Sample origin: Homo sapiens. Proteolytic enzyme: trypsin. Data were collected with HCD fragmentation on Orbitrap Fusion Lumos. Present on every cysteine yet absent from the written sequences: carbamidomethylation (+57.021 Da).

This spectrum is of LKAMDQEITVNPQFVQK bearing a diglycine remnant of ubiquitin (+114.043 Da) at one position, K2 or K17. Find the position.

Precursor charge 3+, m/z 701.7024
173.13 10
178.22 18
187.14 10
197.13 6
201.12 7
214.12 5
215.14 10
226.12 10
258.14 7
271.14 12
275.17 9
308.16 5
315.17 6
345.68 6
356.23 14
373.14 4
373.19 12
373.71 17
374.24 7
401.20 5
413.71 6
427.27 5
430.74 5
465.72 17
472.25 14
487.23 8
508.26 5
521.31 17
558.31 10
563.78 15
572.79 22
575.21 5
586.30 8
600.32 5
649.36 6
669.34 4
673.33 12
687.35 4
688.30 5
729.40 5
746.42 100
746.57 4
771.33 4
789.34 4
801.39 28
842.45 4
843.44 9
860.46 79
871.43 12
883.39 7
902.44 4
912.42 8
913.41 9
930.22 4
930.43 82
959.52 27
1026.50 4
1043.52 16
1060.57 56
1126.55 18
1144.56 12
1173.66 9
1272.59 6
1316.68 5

The assignment to K2 agrees with y6 at 746.42, b7 at 930.43 and y9 at 1060.57, while the assignment to K17 does not. K2 is the modified position, so the peptide reads LK[+114.0429]AMDQEITVNPQFVQK.

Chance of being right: 99%
Peak labels: 173.13 int(TV-CO); 187.14 int(IT-CO); 197.13 int(IT-H2O); 201.12 int(TV); 214.12 int(VN); 215.14 int(IT); 226.12 int(PQ); 258.14 y2-NH3; 271.14 b4-NH3++; 275.17 y2; 315.17 int(TVN); 356.23 b2; 373.14 int(DQE); 373.19 int(PQF); 373.71 y6++; 374.24 y3; 401.20 b6++; 427.27 b3; 430.74 y7++; 465.72 b7++; 472.25 int(PQFV); 487.23 int(NPQF); 521.31 y4; 558.31 b4; 563.78 b9-H2O++; 572.79 b9++; 600.32 int(PQFVQ); 649.36 y5; 673.33 b5; 729.40 y6-NH3; 746.42 y6; 801.39 b6; 843.44 y7-NH3; 860.46 y7; 902.44 a7; 912.42 b7-H2O; 913.41 b7-NH3; 930.43 b7; 959.52 y8; 1026.50 b8-NH3; 1043.52 b8; 1060.57 y9; 1126.55 b9-H2O; 1144.56 b9; 1173.66 y10